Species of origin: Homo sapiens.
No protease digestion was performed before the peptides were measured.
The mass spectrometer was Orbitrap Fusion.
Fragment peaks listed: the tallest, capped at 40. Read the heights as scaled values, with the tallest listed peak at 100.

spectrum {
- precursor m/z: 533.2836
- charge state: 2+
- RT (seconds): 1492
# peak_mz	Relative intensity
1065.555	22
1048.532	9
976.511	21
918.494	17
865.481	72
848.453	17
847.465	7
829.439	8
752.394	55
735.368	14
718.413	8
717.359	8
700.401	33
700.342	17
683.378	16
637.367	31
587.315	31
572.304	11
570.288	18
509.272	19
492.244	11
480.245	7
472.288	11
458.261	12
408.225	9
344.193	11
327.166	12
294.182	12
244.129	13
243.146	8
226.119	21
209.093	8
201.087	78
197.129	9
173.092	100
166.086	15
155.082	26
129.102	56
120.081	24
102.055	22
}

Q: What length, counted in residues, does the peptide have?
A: The peptide has 9 residues.

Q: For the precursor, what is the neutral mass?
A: Neutral mass: 1064.553 Da; formula: (m/z − 1.00728) × 2.

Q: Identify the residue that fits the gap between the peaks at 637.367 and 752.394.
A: Observed 115.027, residue mass 115.027, matched to aspartate (D).

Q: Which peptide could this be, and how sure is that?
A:
  AELDKTNKF (99%)

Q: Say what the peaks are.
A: {"166.086": "y1", "294.182": "y2", "408.225": "y3", "509.272": "y4", "637.367": "y5", "752.394": "y6", "865.481": "y7", "201.087": "b2", "492.244": "y4-NH3", "735.368": "y6-NH3", "847.465": "y7-H2O", "848.453": "y7-NH3", "976.511": "y8-H2O", "173.092": "a2", "1065.555": "p", "243.146": "int NK", "244.129": "int DK", "344.193": "int KTN", "458.261": "int LDKT", "472.288": "int KTNK", "102.055": "E immonium", "120.081": "F immonium"}

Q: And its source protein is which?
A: Rho GTPase-activating protein 26 (ARHGAP26, Q9UNA1), residues 27 to 35.

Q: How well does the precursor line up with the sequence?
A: The mass error is +2.3 ppm, as the calculated m/z is 533.2824.